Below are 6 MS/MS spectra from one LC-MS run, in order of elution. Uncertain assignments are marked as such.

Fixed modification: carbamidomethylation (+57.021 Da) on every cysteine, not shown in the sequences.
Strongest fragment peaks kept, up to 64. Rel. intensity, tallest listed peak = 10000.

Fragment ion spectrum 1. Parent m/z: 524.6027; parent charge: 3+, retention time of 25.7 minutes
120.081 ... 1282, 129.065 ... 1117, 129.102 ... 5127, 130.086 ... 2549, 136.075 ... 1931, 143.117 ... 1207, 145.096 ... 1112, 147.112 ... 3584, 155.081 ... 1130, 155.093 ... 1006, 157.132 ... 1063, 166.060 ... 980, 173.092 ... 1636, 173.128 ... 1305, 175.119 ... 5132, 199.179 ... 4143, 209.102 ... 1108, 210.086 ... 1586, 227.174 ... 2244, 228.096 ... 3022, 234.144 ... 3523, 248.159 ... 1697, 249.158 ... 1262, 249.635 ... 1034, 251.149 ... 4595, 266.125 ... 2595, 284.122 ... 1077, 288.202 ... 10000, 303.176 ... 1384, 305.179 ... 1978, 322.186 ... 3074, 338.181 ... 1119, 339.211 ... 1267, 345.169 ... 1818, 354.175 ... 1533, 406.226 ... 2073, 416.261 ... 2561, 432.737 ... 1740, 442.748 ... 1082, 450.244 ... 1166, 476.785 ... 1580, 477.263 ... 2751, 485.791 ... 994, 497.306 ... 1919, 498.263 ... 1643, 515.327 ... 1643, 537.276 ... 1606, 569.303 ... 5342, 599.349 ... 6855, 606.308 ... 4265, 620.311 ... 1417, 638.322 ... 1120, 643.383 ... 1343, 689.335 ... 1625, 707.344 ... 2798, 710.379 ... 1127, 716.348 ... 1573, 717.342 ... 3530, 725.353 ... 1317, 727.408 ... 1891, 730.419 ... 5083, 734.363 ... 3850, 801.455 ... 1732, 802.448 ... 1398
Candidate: LHSAQTSIQEATASK
Estimated probability: 0.99
Annotation:
* 147.112 = y1
* 234.144 = y2
* 305.179 = y3
* 406.226 = y4
* 477.263 = y5
* 606.308 = y6
* 734.363 = y7
* 251.149 = b2
* 338.181 = b3
* 537.276 = b5
* 638.322 = b6
* 725.353 = b7
* 129.102 = y1-H2O
* 130.086 = y1-NH3
* 716.348 = y7-H2O
* 717.342 = y7-NH3
* 620.311 = b6-H2O
* 707.344 = b7-H2O
* 354.175 = b7-H2O^2
Likely also present: GSTASQVLQR/2 at m/z 523.78, with y1 175.119, y2 303.176, y3 416.261, y4 515.327, y5 643.383, y6 730.419, y7 801.455

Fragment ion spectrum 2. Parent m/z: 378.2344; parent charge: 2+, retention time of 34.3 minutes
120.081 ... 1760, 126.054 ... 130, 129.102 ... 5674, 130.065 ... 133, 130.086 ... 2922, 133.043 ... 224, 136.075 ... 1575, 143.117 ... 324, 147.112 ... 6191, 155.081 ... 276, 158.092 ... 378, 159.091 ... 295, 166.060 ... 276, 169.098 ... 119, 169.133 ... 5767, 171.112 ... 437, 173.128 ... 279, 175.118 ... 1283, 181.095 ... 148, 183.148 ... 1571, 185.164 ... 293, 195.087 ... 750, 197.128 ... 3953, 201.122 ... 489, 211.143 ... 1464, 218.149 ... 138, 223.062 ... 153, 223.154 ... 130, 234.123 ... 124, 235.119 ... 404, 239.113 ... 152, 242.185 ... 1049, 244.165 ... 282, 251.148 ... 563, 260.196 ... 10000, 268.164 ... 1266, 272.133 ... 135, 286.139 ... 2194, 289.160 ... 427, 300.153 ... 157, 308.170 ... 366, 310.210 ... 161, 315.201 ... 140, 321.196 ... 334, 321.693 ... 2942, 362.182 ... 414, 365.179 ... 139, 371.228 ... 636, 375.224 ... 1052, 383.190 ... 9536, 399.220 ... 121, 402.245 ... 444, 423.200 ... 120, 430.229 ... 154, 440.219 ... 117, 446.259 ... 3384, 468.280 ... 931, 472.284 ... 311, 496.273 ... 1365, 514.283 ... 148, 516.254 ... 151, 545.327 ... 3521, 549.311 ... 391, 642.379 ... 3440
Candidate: IPVADIK
Estimated probability: 0.60
Alternative assignments: LPVADIK 0.35
Mass alone cannot separate the I and L versions.
Annotation for the leading candidate:
* 147.112 = y1
* 260.196 = y2
* 375.224 = y3
* 446.259 = y4
* 545.327 = y5
* 642.379 = y6
* 321.693 = y6^2
* 211.143 = b2
* 310.210 = b3
* 496.273 = b5
* 129.102 = y1-H2O
* 130.086 = y1-NH3
* 242.185 = y2-H2O
* 183.148 = a2
* 468.280 = a5
* 143.117 = int. VA-CO
* 169.133 = int. PV-CO
* 171.112 = int. VA
* 197.128 = int. PV
* 268.164 = int. PVA
* 286.139 = int. VAD
* 300.153 = int. ADI
* 383.190 = int. PVAD
* 399.220 = int. VADI

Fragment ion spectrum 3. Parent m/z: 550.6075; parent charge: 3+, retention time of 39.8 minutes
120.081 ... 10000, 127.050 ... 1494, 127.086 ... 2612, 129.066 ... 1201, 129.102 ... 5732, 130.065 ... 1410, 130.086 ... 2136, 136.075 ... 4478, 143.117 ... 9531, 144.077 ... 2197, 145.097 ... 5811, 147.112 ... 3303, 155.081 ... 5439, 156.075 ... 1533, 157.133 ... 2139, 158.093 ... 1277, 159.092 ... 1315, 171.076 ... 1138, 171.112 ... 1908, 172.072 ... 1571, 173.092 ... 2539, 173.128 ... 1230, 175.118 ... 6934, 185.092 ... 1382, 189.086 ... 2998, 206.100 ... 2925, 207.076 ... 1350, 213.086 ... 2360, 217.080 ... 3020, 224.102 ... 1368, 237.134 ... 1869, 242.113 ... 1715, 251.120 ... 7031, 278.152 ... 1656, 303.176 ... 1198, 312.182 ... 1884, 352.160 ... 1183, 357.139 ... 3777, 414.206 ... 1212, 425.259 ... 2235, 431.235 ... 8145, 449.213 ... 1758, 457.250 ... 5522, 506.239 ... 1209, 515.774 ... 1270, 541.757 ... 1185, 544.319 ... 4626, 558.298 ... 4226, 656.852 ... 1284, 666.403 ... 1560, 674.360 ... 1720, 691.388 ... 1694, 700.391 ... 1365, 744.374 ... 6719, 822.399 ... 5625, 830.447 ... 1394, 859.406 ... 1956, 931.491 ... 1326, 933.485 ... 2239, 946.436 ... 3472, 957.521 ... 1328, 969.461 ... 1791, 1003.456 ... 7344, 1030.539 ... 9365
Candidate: NGPDVHPGANFIQQR
Estimated probability: 0.99
Annotation:
* 175.118 = y1
* 303.176 = y2
* 431.235 = y3
* 544.319 = y4
* 691.388 = y5
* 933.485 = y8
* 1030.539 = y9
* 515.774 = y9^2
* 172.072 = b2
* 158.093 = y1-NH3
* 414.206 = y3-NH3
* 674.360 = y5-NH3
* 144.077 = a2
* 352.160 = int. DVH
* 449.213 = int. PDVH
* 120.081 = imm F

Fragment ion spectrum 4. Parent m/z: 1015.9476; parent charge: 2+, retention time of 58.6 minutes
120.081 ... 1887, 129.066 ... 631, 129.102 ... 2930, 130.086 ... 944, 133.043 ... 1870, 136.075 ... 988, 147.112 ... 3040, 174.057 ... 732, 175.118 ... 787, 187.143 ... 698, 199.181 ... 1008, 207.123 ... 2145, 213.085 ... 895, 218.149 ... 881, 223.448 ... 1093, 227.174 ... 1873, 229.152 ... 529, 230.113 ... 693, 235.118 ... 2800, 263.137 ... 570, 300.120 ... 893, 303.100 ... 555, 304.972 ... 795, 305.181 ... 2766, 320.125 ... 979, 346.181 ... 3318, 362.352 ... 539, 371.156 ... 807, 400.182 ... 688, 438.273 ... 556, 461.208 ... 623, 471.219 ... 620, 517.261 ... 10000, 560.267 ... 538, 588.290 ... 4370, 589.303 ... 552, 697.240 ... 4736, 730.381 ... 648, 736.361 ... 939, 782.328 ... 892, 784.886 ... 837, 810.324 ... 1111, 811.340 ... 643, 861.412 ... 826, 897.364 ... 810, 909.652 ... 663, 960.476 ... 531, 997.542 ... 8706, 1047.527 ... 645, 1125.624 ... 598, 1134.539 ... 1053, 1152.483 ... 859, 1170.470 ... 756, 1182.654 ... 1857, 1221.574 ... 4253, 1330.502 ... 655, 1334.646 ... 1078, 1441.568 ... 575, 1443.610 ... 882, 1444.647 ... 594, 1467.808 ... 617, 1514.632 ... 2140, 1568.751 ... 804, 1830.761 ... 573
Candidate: (ac)-MECPHLSSSVCIAPDSAK
Estimated probability: 0.99
Annotation:
* 147.112 = y1
* 218.149 = y2
* 305.181 = y3
* 517.261 = y5
* 588.290 = y6
* 861.412 = y8
* 960.476 = y9
* 1134.539 = y11
* 1221.574 = y12
* 1334.646 = y13
* 736.361 = y14^2
* 1568.751 = y15
* 784.886 = y15^2
* 174.057 = b1
* 303.100 = b2
* 697.240 = b5
* 810.324 = b6
* 897.364 = b7
* 1330.502 = b11
* 1443.610 = b12
* 1514.632 = b13
* 129.102 = y1-H2O
* 130.086 = y1-NH3
* 1152.483 = b10-H2O
* 782.328 = a6
* 207.123 = int. PH-CO
* 213.085 = int. PD
* 235.118 = int. PH
* 300.120 = int. PDS
* 371.156 = int. APDS
* 133.043 = imm C(cam)
Likely also present: LLFDETQGKPAVAVVDNGR/2 at m/z 1015.03, with y1 175.118, b2 227.174, y3 346.181, y4 461.208, y7 730.381, y10 997.542, y12 1182.654

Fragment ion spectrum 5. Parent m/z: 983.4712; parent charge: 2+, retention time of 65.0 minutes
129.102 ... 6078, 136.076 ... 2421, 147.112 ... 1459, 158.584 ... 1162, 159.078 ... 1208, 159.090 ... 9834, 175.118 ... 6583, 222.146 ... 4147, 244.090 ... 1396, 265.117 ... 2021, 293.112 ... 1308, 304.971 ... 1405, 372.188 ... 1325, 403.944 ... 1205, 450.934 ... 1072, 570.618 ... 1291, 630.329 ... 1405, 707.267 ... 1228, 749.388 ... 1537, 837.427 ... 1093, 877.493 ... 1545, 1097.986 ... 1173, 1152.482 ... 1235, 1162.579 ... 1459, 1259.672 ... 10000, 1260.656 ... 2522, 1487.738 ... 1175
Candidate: EYWNNPGLDKGEQFLR
Estimated probability: 0.90
Annotation:
* 175.118 = y1
* 749.388 = y6
* 877.493 = y7
* 1259.672 = y11
* 630.329 = y11^2
* 1487.738 = y13
* 837.427 = y14^2
* 293.112 = b2
* 707.267 = b5
* 265.117 = a2
* 136.076 = imm Y
* 159.090 = imm W

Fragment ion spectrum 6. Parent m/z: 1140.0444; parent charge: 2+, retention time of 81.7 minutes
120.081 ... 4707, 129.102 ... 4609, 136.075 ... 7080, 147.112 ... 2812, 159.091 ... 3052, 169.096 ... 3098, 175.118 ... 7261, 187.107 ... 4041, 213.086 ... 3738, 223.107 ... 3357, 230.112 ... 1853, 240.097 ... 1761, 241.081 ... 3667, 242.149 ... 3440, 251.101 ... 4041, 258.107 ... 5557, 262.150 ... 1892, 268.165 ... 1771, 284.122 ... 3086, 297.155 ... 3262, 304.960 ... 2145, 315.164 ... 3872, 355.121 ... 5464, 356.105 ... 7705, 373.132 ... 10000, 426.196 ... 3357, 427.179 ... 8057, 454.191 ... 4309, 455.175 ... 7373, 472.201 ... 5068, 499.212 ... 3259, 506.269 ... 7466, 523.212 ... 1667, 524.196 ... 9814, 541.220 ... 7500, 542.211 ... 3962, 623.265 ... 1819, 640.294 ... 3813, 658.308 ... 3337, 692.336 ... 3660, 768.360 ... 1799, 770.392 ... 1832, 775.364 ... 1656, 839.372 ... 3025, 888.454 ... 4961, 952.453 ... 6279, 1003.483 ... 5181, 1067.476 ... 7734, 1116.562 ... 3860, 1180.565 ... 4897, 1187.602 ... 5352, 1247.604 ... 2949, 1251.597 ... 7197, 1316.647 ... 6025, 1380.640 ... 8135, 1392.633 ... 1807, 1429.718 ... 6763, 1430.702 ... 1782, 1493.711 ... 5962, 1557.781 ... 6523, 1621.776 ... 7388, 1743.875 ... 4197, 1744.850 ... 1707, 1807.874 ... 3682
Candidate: QEDVSVQLEALDIM(ox)ADMLSR
Estimated probability: 0.99
Annotation:
* 175.118 = y1
* 262.150 = y2
* 506.269 = y4
* 692.336 = y6
* 839.372 = y7
* 952.453 = y8
* 1067.476 = y9
* 1180.565 = y10
* 1251.597 = y11
* 1380.640 = y12
* 1493.711 = y13
* 1621.776 = y14
* 1807.874 = y16
* 258.107 = b2
* 373.132 = b3
* 472.201 = b4
* 658.308 = b6
* 888.454 = y8-CH4SO
* 1003.483 = y9-CH4SO
* 1116.562 = y10-CH4SO
* 1187.602 = y11-CH4SO
* 1316.647 = y12-CH4SO
* 1429.718 = y13-CH4SO
* 1557.781 = y14-CH4SO
* 1743.875 = y16-CH4SO
* 240.097 = b2-H2O
* 241.081 = b2-NH3
* 355.121 = b3-H2O
* 356.105 = b3-NH3
* 454.191 = b4-H2O
* 455.175 = b4-NH3
* 541.220 = b5-H2O
* 542.211 = b5-NH3
* 640.294 = b6-H2O
* 230.112 = a2
* 169.096 = int. VS-H2O
* 187.107 = int. VS
* 242.149 = int. QL
* 297.155 = int. SVQ-H2O
* 315.164 = int. SVQ

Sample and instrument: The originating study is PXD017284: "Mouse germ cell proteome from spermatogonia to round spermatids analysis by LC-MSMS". Sample: Mus musculus. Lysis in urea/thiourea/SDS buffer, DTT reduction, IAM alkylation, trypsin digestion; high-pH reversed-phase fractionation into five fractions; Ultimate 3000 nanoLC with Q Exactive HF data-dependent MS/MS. Sample conditions: material: male germ cells; fraction: fraction 2. Digestion protease: trypsin. Spectra from Q Exactive HF, fragmentation method HCD.